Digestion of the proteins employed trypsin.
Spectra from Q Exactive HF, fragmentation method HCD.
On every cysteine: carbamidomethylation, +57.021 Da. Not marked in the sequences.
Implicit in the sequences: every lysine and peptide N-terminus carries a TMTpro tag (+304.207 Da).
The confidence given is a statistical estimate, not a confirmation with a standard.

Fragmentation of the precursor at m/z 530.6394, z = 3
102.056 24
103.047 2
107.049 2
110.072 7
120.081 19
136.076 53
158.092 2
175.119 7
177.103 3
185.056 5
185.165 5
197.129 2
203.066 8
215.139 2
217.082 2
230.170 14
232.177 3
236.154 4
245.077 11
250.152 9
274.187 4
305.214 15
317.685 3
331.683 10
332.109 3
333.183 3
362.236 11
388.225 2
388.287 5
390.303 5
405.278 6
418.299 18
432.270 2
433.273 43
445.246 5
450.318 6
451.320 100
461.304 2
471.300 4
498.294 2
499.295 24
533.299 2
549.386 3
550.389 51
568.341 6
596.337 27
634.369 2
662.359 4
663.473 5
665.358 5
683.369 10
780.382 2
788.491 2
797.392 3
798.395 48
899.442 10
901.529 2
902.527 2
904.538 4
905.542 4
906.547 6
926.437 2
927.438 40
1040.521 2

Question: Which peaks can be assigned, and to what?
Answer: 102.056 imm. E; 136.076 imm. Y; 185.056 internal-SD-H2O; 203.066 internal-SD; 217.082 internal-DE-CO; 245.077 internal-DE; 305.214 cleaved tag; 332.109 internal-SDE; 362.236 b1; 405.278 a2; 433.273 b2; 451.320 y1; 550.389 y2; 568.341 a3; 596.337 b3; 663.473 y3; 665.358 b4-H2O; 683.369 b4; 780.382 b5-H2O; 798.395 b5; 899.442 a6; 927.438 b6; 1040.521 b7

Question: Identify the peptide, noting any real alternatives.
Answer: GAYSDELVK, high, 99%

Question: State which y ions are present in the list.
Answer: y1, y2 and y3.

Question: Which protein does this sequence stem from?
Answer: Fructose-bisphosphate aldolase 3, chloroplastic (FBA3, Q9ZU52), residues 42 to 50 (not unique: other genes encoding it, 1).

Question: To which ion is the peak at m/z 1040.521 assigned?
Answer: The signal at m/z 1040.521 corresponds to b7, namely the first 7 residues (GAYSDEL), charge 1+.

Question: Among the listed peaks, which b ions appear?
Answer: b1, b2, b3, b4, b5, b6 and b7.